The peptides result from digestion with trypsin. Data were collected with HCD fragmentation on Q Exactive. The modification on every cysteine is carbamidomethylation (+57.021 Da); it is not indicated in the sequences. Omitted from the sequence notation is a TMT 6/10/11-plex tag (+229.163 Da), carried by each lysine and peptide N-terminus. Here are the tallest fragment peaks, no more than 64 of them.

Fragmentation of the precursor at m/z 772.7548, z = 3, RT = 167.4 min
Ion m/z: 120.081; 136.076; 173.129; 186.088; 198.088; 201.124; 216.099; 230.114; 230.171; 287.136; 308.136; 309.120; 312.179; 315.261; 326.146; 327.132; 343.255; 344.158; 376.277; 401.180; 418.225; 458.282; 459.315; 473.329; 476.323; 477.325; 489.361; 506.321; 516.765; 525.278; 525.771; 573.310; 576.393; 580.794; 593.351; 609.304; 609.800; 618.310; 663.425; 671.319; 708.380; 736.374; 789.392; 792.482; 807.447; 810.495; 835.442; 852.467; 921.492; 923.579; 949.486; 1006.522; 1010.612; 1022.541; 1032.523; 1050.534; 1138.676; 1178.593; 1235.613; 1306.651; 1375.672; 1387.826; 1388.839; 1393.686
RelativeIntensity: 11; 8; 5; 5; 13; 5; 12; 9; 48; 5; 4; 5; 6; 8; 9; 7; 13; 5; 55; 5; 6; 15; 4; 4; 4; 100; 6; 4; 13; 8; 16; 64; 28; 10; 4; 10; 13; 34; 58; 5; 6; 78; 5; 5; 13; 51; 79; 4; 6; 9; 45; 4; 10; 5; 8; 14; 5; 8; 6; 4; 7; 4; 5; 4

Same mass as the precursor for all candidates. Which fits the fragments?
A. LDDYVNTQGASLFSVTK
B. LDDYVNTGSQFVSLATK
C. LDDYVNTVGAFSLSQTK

Result: A, LDDYVNTQGASLFSVTK. b and y ions matched in the spectrum: 19 for A, 9 for B and 9 for C.

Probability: 99%
Peaks accounted for:
120.08: F immonium
136.08: Y immonium
173.13: internal SL-CO
186.09: internal QG
198.09: internal NT-H2O
201.12: internal SL
216.10: internal NT
230.11: internal TQ
230.17: whole tag
287.14: internal TQG
315.26: a1
326.15: internal NTQ-H2O
343.26: b1
344.16: internal NTQ
376.28: y1
401.18: internal NTQG
458.28: b2
459.32: y2-H2O
477.33: y2
573.31: b3
576.39: y3
663.43: y4
708.38: a4
736.37: b4
792.48: y5-H2O
807.45: a5
810.50: y5
835.44: b5
921.49: a6
923.58: y6
949.49: b6
1010.61: y7
1022.54: a7
1032.52: b7-H2O
1050.53: b7
1138.68: y9
1178.59: b8
1235.61: b9
1306.65: b10
1375.67: b11-H2O
1393.69: b11